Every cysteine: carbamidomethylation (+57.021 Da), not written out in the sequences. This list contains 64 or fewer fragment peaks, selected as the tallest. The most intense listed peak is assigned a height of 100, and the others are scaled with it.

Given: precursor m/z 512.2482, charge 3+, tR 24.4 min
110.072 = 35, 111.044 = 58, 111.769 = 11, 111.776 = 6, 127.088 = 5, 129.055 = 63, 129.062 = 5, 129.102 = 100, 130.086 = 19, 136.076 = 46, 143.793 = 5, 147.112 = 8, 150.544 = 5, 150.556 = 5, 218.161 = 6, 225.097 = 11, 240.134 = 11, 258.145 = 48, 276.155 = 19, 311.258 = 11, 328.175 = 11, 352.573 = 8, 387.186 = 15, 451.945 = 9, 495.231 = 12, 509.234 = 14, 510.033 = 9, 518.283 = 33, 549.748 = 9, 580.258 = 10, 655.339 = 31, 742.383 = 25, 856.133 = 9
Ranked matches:
#1 KYQQNMSHLEEK (90%)
Mods: none; Calculated monoisotopic mass: 1533.7246 Da; Neutral mass: 1533.723 Da; Residues whose order the peaks leave open: K1-M6, L9-E10
Peak labels: 147.112 (y1), 276.155 (y2), 518.283 (y4), 655.339 (y5), 328.175 (y5(2+)), 742.383 (y6), 509.234 (b8(2+)), 129.102 (y1-H2O), 130.086 (y1-NH3), 258.145 (y2-H2O), 387.186 (y3-H2O), 549.748 (y9-NH3(2+)), 225.097 (int SH), 110.072 (H immonium), 136.076 (Y immonium)

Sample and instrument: Sample origin: Homo sapiens. The proteins underwent trypsin digestion. Dissociation method: HCD.